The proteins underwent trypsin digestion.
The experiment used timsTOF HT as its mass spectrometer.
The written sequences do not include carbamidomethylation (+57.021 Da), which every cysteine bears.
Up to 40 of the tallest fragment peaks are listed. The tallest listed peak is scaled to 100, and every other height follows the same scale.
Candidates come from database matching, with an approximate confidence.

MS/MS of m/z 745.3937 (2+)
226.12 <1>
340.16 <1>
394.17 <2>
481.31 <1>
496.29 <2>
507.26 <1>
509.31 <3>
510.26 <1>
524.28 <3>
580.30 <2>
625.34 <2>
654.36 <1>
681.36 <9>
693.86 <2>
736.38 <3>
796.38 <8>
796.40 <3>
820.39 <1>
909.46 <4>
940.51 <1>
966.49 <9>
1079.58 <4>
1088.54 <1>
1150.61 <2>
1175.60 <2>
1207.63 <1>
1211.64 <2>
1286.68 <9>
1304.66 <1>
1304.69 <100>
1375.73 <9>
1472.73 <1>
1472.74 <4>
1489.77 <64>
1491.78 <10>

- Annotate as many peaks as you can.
  b(4) (340.16), b(5)-NH3 (394.17), a(6) (496.29), b(6)-NH3 (507.26), int(PGALGL) (509.31), b(6) (524.28), y(6) (681.36), p-H2O^2+ (736.38), y(7) (796.38), y(8) (909.46), y(9) (966.49), y(10) (1079.58), y(11) (1150.61), y(12) (1207.63), y(13)-H2O (1286.68), y(13) (1304.69), y(14) (1375.73), p (1489.77)

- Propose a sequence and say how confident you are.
  NAPGALGLN[Deamidated]GKYDAK (almost certain)